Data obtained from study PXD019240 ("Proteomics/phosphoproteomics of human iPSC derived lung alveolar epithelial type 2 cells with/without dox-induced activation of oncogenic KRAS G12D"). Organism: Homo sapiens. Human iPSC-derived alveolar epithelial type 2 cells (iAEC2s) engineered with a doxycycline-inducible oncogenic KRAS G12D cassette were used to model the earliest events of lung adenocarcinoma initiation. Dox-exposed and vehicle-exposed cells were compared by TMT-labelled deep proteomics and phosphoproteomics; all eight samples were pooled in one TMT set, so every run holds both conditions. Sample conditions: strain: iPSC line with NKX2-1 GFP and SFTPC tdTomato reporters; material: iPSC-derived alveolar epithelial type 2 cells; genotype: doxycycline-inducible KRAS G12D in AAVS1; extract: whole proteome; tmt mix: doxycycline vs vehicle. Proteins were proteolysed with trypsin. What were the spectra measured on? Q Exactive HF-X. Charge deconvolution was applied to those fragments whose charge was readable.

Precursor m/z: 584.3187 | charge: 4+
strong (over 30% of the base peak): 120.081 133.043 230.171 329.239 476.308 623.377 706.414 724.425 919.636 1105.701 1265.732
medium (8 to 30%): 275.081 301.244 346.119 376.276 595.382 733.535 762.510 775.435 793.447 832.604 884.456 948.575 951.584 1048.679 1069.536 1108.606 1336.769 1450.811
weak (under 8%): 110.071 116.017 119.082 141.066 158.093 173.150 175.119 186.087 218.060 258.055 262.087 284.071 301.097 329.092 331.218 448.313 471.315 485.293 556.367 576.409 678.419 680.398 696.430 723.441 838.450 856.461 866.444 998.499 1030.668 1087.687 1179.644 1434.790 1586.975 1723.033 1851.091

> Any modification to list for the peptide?
Yes, record a TMT 6/10/11-plex tag on the N-terminus, carbamidomethylation on C5, carbamidomethylation on C8, a TMT 6/10/11-plex tag on K13 and a TMT 6/10/11-plex tag on K14.

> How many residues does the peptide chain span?
14 residues long.

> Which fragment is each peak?
376.276 → y1 +K[TMT6plex]
733.535 → y2 +K[TMT6plex]
832.604 → y3 +V
919.636 → y4 +S
1048.679 → y5 +E
1105.701 → y6 +G
1265.732 → y7 +C[Carbamidomethyl]
1336.769 → y8 +A
1450.811 → y9 +N
329.239 → b1 +[TMT6plex]-V
476.308 → b2 +F
623.377 → b3 +F
724.425 → b4 +T
884.456 → b5 +C[Carbamidomethyl]
998.499 → b6 +N
1069.536 → b7 +A
1030.668 → y5-H2O
1087.687 → y6-H2O
706.414 → b4-H2O
866.444 → b5-H2O
301.244 → a1
448.313 → a2
595.382 → a3
696.430 → a4
856.461 → a5
158.093 → internal-NA-CO
186.087 → internal-NA
218.060 → internal-C[Carbamidomethyl]G
262.087 → internal-TC[Carbamidomethyl]
275.081 → internal-C[Carbamidomethyl]N
346.119 → internal-C[Carbamidomethyl]NA
120.081 → Imm-F
133.043 → Imm-C(cam)
230.171 → whole tag

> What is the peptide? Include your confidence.
[TMT6plex]-VFFTC[Carbamidomethyl]NAC[Carbamidomethyl]GESVK[TMT6plex]K[TMT6plex] (0.99)